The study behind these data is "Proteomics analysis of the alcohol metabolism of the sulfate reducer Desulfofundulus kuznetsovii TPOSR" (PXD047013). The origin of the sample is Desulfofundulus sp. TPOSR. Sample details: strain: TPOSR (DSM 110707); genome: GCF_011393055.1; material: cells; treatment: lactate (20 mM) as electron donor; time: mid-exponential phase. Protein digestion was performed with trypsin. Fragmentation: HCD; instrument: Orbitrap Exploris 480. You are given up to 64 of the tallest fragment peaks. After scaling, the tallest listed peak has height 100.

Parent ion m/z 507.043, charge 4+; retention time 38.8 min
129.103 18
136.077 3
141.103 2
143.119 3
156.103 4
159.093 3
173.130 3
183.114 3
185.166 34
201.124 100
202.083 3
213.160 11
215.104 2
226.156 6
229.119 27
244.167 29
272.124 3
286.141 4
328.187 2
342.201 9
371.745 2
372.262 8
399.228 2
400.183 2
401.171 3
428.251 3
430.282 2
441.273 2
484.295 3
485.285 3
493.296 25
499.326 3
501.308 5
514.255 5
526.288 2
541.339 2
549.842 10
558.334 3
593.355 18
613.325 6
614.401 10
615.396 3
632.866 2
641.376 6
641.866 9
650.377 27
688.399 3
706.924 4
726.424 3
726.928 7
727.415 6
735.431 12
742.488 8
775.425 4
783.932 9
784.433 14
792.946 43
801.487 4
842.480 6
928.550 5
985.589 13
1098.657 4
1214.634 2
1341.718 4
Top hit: DILVDGLNSLGWKLEKPK
Assignment confidence: 99%
Mods: none; Theoretical neutral mass: 2024.1306 Da; Matched intensity: 84%; Cleavages seen: 13 of 17; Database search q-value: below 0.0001; From protein: LL-diaminopimelate aminotransferase (dapL, A0A1M6BR64); Protein positions: 304-321; Residues the ladder does not order: D1-I2, G11-W12, K13-L14, P17-K18
Labelled peaks:
ion	m/z
y1-H2O	129.103
Imm-W	159.093
int(LV-CO)	185.166
a2	201.124
int(NS)	202.083
int(LV)	213.160
int(VD)	215.104
y2-H2O	226.156
b2	229.119
y2	244.167
int(VDG)	272.124
int(DGL)	286.141
int(LVD)	328.187
b3	342.201
y6^2	371.745
y3	372.262
int(DGLN)	400.183
int(LNSL)	428.251
b4	441.273
y8-H2O^2	484.295
y8^2	493.296
int(KLEK)	499.326
y4	501.308
y9^2	549.842
y10^2	593.355
b6	613.325
y11-H2O^2	641.376
y11-NH3^2	641.866
y11^2	650.377
y12^2	706.924
y13-H2O^2	726.424
y13^2	735.431
y6	742.488
y14-H2O^2	783.932
y14-NH3^2	784.433
y14^2	792.946
y15^2	842.480
y8	985.589